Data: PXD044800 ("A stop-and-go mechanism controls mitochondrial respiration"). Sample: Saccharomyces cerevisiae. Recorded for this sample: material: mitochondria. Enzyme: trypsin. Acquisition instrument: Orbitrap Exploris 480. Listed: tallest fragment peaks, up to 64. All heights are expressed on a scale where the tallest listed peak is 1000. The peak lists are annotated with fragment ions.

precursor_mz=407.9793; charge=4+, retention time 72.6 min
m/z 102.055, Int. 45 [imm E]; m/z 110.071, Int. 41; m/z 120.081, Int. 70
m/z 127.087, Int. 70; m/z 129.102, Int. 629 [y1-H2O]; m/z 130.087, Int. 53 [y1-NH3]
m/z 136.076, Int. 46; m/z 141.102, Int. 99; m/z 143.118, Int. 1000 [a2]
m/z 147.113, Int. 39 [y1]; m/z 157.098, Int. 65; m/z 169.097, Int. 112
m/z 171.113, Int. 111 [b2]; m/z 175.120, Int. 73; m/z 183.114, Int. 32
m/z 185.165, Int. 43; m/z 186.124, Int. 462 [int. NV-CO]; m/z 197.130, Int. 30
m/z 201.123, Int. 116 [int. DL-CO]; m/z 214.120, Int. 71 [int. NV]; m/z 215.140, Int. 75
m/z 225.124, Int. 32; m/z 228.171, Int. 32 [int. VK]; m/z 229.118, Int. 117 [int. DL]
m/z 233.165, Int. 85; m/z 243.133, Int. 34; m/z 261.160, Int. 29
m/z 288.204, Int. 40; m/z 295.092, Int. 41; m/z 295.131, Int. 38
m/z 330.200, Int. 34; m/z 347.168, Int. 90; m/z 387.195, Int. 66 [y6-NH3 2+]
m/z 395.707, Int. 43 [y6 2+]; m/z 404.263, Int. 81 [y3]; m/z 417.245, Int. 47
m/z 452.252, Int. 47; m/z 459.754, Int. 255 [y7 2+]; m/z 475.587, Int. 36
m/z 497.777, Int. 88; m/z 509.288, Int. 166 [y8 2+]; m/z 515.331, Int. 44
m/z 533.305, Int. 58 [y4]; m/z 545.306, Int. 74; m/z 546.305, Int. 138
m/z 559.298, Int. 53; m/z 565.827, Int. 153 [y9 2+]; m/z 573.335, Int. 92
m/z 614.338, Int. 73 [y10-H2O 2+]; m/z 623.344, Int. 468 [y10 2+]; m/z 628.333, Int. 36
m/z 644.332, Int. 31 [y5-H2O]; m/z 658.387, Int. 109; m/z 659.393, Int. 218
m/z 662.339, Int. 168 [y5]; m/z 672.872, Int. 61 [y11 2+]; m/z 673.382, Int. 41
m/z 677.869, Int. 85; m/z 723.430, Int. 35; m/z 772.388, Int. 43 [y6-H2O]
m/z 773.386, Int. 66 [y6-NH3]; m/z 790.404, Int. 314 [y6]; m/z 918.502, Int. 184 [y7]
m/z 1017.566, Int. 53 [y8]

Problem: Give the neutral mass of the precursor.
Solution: Multiplying (m/z − 1.00728) by 4 gives a neutral mass of 1627.888 Da.

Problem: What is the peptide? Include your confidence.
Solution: GLNVDLVKQEETRK [firm, 99%]